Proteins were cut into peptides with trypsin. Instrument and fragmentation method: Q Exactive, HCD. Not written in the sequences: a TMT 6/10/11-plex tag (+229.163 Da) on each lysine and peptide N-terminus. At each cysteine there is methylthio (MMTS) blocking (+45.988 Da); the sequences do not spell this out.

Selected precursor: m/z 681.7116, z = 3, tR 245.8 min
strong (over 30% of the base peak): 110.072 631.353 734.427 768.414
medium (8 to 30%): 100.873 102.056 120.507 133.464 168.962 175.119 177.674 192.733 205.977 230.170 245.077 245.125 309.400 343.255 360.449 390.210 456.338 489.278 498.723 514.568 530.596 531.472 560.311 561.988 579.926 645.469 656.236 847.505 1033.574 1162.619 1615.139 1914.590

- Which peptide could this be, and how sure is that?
  LLYDLADELHAAVGASR
Probability correct: 99%

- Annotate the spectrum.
  imm. E at 102.056, imm. H at 110.072, y1 at 175.119, tag ion at 230.170, int. DE at 245.077, y2-17 at 245.125, b1 at 343.255, y4 at 390.210, b2 at 456.338, y5 at 489.278, y6 at 560.311, y7 at 631.353, b4 at 734.427, y8 at 768.414, b5 at 847.505, b7 at 1033.574, b8 at 1162.619

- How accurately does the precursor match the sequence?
  Taking 681.7073 as the calculated m/z, the error equals +6.4 ppm.

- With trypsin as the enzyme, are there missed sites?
  Missed sites: 0.

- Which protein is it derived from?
  Electron transfer flavoprotein subunit alpha, mitochondrial (ETFA, A0A5F9CIA0), residues 233 to 249.